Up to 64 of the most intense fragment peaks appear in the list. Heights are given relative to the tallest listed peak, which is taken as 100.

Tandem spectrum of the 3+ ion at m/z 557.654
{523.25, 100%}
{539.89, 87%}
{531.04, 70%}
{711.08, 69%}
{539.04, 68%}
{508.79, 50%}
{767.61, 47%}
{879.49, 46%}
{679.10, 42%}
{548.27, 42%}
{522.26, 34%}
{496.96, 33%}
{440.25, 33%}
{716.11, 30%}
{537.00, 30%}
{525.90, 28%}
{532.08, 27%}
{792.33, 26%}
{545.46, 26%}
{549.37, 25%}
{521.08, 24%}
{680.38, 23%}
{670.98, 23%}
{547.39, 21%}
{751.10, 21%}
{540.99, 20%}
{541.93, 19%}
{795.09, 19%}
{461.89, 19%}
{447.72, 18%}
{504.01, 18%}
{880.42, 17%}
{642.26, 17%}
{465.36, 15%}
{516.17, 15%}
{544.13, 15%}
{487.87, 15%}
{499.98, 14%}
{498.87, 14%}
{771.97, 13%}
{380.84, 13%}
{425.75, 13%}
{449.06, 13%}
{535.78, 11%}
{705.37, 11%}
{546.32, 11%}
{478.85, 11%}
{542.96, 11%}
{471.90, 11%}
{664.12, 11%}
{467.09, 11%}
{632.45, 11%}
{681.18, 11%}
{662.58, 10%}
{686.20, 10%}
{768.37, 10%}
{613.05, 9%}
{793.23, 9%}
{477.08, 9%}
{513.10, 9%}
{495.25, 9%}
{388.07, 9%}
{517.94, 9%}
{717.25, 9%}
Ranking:
#1 HIEADIIYTNLIKK - good
Molecular formula: C77H127N19O22 | Bond coverage: 6 of 13 | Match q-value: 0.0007 | Measured neutral mass: 1669.940 Da | Order not shown by the fragments: E3-I6, T9-L11, I12-K14
Fragment ions:
711.08  y12 2+
767.61  y13 2+
879.49  y7
679.10  b6
496.96  y8 2+
440.25  y7 2+
716.11  y6
792.33  b7
880.42  y7 isotope
642.26  b11 2+
793.23  b7 isotope
388.07  y3
717.25  y6 isotope

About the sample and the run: The sample material stems from Pieris rapae rapae. Sperm from ejaculatory duct separated by panning in PBS with protease inhibitor, pelleted; tryptic peptides on 50 cm PepMap C18, 240 min gradient, Orbitrap Fusion Lumos DDA positive mode, CID MS2; label-free quantification in Proteome Discoverer 2.4. Experimental condition: health: wild-caught adult male. Digested with trypsin. Note that the data were acquired on Orbitrap Fusion Lumos with CID fragmentation. Fragment masses are of low resolution, good to about 0.5 m/z.